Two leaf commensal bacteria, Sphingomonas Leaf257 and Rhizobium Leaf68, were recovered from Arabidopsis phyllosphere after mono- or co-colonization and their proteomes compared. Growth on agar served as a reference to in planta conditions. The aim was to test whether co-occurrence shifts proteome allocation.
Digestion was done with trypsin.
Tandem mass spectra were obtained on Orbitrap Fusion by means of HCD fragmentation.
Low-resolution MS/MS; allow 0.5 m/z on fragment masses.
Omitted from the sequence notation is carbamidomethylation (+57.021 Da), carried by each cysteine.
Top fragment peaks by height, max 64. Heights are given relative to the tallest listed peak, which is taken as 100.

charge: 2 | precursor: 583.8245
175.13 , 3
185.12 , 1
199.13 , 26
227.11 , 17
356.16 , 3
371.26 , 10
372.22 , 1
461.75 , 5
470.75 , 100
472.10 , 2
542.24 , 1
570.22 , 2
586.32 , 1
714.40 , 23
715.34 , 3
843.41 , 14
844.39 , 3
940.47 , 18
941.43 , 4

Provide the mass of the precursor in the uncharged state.
Neutral mass = 2 × (m/z − 1.00728) = 1165.634 Da.

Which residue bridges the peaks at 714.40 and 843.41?
The separation is 129.01, consistent with glutamate (E) at residue mass 129.04.

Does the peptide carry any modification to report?
None.

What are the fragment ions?
175.13	y1 +R
371.26	y3 +PV
714.40	y6 +EDV
843.41	y7 +E
940.47	y8 +P
470.75	y8++
227.11	b2 +LI
461.75	y8-H2O++
199.13	a2
372.22	y3 M+1
715.34	y6 M+1
844.39	y7 M+1
941.43	y8 M+1

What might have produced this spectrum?
LIPEEDVPVR
Confidence in the match: 0.99
Alternative assignments: -

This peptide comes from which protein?
Catalase (HKX05_19820, A0A7Y7QYC4, Sphingomonas sanguinis), residues 334 to 343.

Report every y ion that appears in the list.
y1, y3, y6, y7 and y8.